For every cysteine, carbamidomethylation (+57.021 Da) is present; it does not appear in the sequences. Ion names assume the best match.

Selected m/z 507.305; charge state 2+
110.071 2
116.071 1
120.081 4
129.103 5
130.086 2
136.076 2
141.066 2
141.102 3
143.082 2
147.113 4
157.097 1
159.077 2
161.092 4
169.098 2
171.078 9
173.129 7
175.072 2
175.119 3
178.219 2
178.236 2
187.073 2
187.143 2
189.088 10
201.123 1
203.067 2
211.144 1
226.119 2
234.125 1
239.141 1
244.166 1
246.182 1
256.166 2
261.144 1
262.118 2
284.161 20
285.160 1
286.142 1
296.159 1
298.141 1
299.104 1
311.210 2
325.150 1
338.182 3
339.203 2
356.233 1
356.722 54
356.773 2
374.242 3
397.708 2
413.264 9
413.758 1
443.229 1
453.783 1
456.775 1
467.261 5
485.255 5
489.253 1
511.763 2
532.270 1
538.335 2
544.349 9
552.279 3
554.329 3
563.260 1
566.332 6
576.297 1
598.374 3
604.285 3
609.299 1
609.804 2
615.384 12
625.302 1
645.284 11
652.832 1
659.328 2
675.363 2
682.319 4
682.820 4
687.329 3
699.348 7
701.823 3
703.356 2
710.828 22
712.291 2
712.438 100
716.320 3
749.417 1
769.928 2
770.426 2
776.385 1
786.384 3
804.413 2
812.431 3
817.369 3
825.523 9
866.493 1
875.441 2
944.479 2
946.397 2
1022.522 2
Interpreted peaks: 147.113 -> y1 +K, 246.182 -> y2 +V, 374.242 -> y3 +Q, 544.349 -> y5 +GI, 615.384 -> y6 +A, 712.438 -> y7 +P, 356.722 -> y7 2+, 825.523 -> y8 +L, 413.264 -> y8 2+, 189.088 -> b2 +ST, 129.103 -> y1-H2O, 130.086 -> y1-NH3, 356.233 -> y3-H2O, 171.078 -> b2-H2O, 284.161 -> b3-H2O, 161.092 -> a2, 141.102 -> int(PA-CO), 169.098 -> int(PA), 211.144 -> int(LP), 226.119 -> int(PAG), 339.203 -> int(LPAG), 467.261 -> int(PAGIQ), 566.332 -> int(PAGIQV)
Plausible peptides:
1. STLPAGIQVK, 99%
Molecular formula: C45H80N12O14
Monoisotopic mass: 1012.5917 Da
Share of listed intensity explained: 59%
Cleavages seen: 7 of 9
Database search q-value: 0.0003
Order not shown by the fragments: S1-T2, G6-I7
Probable second peptide in the scan: VGNRFETACFYR [z=3] - 157.097 -> b2, 175.119 -> y1, 338.182 -> y2, 485.255 -> y3, 645.284 -> y4, 703.356 -> b6, 716.320 -> y5, 817.369 -> y6, 875.441 -> b8

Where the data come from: Peptides were produced with trypsin as the protease. The instrument in this experiment was Orbitrap Fusion Lumos; ions were fragmented by HCD.